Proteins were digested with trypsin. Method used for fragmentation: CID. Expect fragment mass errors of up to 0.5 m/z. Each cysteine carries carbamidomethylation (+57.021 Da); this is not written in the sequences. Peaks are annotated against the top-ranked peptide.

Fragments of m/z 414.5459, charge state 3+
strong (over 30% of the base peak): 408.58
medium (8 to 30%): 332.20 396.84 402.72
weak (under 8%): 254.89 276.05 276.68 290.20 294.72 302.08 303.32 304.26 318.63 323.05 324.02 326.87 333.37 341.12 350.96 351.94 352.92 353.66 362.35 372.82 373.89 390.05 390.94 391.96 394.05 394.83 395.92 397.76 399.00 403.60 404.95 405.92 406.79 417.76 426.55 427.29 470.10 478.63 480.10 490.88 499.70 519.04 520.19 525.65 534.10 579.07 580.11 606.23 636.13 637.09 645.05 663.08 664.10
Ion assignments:
332.20,y6^2
390.05,y3
408.58,parent-H2O^3
470.10,b10^2
480.10,b5
519.04,y4
520.19,y4+i
579.07,b6
580.11,b6+i
636.13,b7
637.09,b7+i
Hits: {"AHISAVGSESQR": "fairly confident"}
Modified residues: none
Monoisotopic mass: 1240.6160 Da
Cleavages seen: 6 of 11
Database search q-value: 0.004
Precursor neutral mass: 1240.616 Da